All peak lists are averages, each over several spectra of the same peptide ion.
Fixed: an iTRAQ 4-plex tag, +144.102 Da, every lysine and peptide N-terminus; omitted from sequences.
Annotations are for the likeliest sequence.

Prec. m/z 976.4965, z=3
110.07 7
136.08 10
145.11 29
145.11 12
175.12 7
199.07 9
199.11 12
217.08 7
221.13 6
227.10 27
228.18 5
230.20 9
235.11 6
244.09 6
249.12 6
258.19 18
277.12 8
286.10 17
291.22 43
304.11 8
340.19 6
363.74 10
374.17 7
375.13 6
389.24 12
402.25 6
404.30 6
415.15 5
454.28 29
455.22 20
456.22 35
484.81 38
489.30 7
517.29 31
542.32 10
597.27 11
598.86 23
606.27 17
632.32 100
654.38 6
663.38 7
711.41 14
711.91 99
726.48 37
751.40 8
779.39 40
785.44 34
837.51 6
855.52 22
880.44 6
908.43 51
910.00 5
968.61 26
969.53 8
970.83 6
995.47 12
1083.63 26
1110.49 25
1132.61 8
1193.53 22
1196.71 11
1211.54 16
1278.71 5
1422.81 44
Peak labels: Y immonium (136.08) | intact tag (145.11) | int(ES-H2O) (199.07) | int(PE-CO) (199.11) | int(ES) (217.08) | int(TF-CO) (221.13) | int(PE) (227.10) | a1 (230.20) | int(QD) (244.09) | int(TF) (249.12) | b1 (258.19) | int(FE) (277.12) | int(SDT-H2O) (286.10) | y1 (291.22) | int(SDT) (304.11) | int(PEI) (340.19) | y3^2 (363.74) | int(FPE) (374.17) | int(MQD) (375.13) | b2 (389.24) | int(EK) (402.25) | y2 (454.28) | int(PEID) (455.22) | y5^2 (484.81) | a3 (489.30) | b3 (517.29) | y6^2 (542.32) | y7^2 (598.86) | b4 (632.32) | y8-H2O^2 (654.38) | y8^2 (663.38) | y9^2 (711.91) | y3 (726.48) | a5 (751.40) | b5 (779.39) | y10^2 (785.44) | y4-H2O (837.51) | y4 (855.52) | a6 (880.44) | b6 (908.43) | y5 (968.61) | parent-NH3^3 (970.83) | b7 (995.47) | y6 (1083.63) | b8 (1110.49) | b9-H2O (1193.53) | y7 (1196.71) | b9 (1211.54) | y9 (1422.81)
Candidates:
1) IMQDFESDTFFPEIDLEKYK: 0.99
Chemical formula: C127[13C]9H203N26[15N]3O40S | Explained intensity: 87% | Backbone bonds with an ion: 19 of 19 | Order not shown by the fragments: none

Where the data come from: Derived from Plasmodium falciparum. Spectra were acquired by HCD fragmentation.